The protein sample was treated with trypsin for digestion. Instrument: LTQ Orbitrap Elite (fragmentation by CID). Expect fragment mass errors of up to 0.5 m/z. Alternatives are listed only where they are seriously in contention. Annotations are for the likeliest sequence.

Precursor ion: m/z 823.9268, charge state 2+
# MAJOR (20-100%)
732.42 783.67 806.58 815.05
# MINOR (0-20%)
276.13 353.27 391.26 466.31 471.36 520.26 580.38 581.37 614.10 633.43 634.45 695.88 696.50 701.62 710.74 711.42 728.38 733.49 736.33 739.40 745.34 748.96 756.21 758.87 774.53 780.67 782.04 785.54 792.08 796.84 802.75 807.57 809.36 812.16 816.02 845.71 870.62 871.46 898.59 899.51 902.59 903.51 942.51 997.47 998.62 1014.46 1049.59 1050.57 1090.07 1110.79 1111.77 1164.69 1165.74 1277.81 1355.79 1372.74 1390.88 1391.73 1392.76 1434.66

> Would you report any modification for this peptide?
Yes. Modification(s): oxidation on M6.

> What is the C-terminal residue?
Arginine, i.e. R.

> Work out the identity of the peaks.
276.13	y2
353.27	b3-NH3
391.26	y3
466.31	b4-NH3
520.26	y4
580.38	b5-H2O
581.37	b5-NH3
633.43	y5
634.45	y5+i
695.88	y12^2
728.38	b6-NH3
732.42	y6
733.49	y6+i
745.34	b6
774.53	a7
785.54	b7-NH3
815.05	precursor-H2O^2
898.59	b8-NH3
899.51	b8-NH3+i
902.59	y8
903.51	y8+i
997.47	b9-NH3
998.62	b9-NH3+i
1014.46	b9
1049.59	y9
1050.57	y9+i
1110.79	b10-NH3
1111.77	b10-NH3+i
1164.69	y10
1165.74	y10+i
1277.81	y11
1372.74	y12-H2O
1390.88	y12
1391.73	y12+i

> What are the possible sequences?
QQLLDM[Oxidation]GIVLEDTR
Estimated confidence: 99%

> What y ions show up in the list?
y2, y3, y4, y5, y6, y8, y9, y10, y11 and y12.